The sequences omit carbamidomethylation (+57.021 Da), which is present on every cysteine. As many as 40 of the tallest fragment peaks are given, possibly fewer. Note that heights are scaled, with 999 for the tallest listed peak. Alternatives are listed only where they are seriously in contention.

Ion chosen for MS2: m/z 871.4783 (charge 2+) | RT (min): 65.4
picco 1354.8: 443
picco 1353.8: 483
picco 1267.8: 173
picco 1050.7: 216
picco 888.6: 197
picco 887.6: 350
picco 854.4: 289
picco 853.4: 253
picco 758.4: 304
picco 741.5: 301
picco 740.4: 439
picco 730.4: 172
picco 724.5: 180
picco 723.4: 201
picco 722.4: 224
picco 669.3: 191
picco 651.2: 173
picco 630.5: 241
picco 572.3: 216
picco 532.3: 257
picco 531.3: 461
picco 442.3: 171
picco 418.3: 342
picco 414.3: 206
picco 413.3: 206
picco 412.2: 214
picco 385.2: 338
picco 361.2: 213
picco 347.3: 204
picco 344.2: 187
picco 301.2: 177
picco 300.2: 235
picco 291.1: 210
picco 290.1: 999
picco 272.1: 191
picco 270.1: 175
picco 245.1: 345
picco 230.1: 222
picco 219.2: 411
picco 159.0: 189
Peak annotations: y3 (347.3), y4 (418.3), y5 (531.3), y6 (630.5), y9 (887.6), y10 (1050.7), y13 (1353.8), b3 (290.1), b3-H2O (272.1), a4 (361.2), y9 iso1 (888.6), y13 iso1 (1354.8)
Match: AAFVSTDYGTVVLASLK
Probability correct: 99%
Other possibilities: none
Modifications: none | Molecular formula: C80H128N18O25 | Mass error: +7.0 ppm | Explained intensity: 39% | Backbone bonds with an ion: 8 of 16

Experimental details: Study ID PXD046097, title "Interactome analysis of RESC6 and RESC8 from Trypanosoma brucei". Species sampled: Trypanosoma brucei. The study asks how the organizer protein RESC14 shapes protein interactions within the RNA editing substrate binding complex in Trypanosoma brucei mitochondria. RESC6 and RESC8 were TurboID-tagged in a RESC14 RNAi background, biotinylated mitochondrial proteins were pulled down with streptavidin, and the parental 29-13 cells served as the negative control. Recorded for this sample: strain: procyclic form 29-13; material: mitochondrial extract; extract: streptavidin pulldown of biotinylated proteins; genotype: RESC8-TurboID, RESC14 RNAi. Proteins were subjected to digestion with trypsin. Acquired on Orbitrap Fusion Lumos with HCD. The fragment scans are low resolution (about ±0.5 m/z).